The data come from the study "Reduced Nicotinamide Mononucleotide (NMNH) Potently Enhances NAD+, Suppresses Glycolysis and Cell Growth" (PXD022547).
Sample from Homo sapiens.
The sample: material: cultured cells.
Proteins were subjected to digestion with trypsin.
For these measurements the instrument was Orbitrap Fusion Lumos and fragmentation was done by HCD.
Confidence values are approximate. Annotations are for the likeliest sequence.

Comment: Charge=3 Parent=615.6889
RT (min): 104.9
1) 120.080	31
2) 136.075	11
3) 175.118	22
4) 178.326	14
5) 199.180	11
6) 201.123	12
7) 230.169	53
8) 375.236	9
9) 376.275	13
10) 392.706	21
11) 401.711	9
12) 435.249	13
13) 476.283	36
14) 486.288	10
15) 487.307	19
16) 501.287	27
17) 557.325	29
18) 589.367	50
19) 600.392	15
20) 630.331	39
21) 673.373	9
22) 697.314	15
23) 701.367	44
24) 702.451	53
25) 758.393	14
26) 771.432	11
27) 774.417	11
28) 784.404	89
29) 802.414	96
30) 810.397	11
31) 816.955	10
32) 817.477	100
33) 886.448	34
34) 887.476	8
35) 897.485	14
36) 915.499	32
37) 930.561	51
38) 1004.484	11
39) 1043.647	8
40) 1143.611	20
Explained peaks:
175.118,y1 +R
375.236,y2 +K[+72.0211]
476.283,y3 +T
589.367,y4 +L
702.451,y5 +I
817.477,y6 +D
930.561,y7 +I
1043.647,y8 +I
501.287,b3 +[+229.1629]-GVD
630.331,b4 +E
701.367,b5 +A
802.414,b6 +T
915.499,b7 +I
1143.611,b9 +ID
771.432,y13-NH3²⁺
784.404,b6-H2O
897.485,b7-H2O
673.373,a5
774.417,a6
230.169,whole tag
Leading candidate: [+229.1629]-GVDEATIIDILTK[+72.0211]R
Conf.: leaning, 75%
Not ruled out: none in contention
Measured neutral mass: 1844.045 Da